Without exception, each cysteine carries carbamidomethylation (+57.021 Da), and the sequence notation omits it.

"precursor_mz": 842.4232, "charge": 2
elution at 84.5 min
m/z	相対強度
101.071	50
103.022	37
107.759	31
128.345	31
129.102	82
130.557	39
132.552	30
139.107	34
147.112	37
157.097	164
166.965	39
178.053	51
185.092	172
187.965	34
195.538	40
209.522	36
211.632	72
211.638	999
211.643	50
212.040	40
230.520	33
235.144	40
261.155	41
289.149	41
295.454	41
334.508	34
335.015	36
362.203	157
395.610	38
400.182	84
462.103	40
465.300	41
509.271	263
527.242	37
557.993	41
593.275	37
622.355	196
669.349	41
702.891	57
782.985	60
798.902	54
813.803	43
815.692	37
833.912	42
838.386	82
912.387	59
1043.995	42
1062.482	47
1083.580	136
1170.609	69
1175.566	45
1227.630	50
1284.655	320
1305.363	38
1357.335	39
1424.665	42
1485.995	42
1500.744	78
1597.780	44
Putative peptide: SPSQGGSFSQVIFTNK
Est. probability: 99%
Mods: none
Elemental formula: C74H114N20O25
Theoretical neutral mass: 1682.8264 Da
Bond coverage: 11 of 15
Species: Homo sapiens
Observed mass: 1682.832 Da
Stretches of unproven order: S3-Q4, F8-V11
Peaks accounted for:
imm. Q	101.071
y(1)-18	129.102
y(1)	147.112
a(2)	157.097
b(2)	185.092
y(2)	261.155
y(3)	362.203
b(4)	400.182
y(4)	509.271
y(5)	622.355
y(15)^2	798.902
p-17^2	833.912
b(11)	1062.482
y(9)	1083.580
y(10)	1170.609
b(12)	1175.566
y(11)	1227.630
y(12)	1284.655

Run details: The sample derives from Homo sapiens. Protease: trypsin. Acquired with HCD fragmentation.